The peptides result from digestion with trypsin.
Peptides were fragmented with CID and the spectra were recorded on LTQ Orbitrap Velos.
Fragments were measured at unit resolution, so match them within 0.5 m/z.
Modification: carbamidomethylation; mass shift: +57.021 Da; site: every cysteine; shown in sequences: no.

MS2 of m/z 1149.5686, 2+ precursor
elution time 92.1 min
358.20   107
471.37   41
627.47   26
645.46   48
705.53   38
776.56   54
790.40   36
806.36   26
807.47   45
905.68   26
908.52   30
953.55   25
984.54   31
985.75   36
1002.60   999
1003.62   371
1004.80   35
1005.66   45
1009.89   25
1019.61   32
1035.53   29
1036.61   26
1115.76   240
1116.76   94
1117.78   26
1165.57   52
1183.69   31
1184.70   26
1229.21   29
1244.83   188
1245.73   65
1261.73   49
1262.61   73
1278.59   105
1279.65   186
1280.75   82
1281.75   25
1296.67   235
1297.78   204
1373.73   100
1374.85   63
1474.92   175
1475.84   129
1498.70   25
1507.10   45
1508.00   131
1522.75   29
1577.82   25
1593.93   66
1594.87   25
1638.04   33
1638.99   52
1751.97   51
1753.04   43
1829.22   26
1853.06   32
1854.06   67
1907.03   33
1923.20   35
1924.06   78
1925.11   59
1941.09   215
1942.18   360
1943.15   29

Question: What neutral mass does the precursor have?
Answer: Result 2297.123 Da; calc: (m/z − 1.00728) × 2.

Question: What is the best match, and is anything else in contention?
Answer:
1. FNLATNYTEEIPEASFIPNK	99%

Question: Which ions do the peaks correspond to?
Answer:
mz,ion
471.37,y4
705.53,y6
776.56,y7
905.68,y8
1002.60,y9
1115.76,y10
1244.83,y11
1373.73,y12
1474.92,y13
1638.04,y14
1751.97,y15
1853.06,y16
1183.69,b10
1296.67,b11
1522.75,b13
1593.93,b14
1941.09,b17
984.54,y9-H2O
985.75,y9-NH3
1907.03,y17-NH3
806.36,b7-H2O
807.47,b7-NH3
908.52,b8-NH3
1165.57,b10-H2O
1278.59,b11-H2O
1279.65,b11-NH3
1923.20,b17-H2O
358.20,y3 or b3-NH3
1003.62,y9 isotope
1116.76,y10 isotope
1184.70,b10 isotope
1245.73,y11 isotope
1280.75,b11-NH3 isotope
1297.78,b11 isotope
1374.85,y12 isotope
1475.84,y13 isotope
1594.87,b14 isotope
1753.04,y15 isotope

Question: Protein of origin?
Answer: Uncharacterized protein (mhp535, Q600C1, Mesomycoplasma hyopneumoniae), residues 99 to 118.

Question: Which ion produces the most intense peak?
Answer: mz=1002.60; ion=y9; description=the last 9 residues (PEASFIPNK), charge 1+

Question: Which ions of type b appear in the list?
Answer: b10, b11, b13, b14 and b17.

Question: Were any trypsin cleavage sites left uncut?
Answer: None present.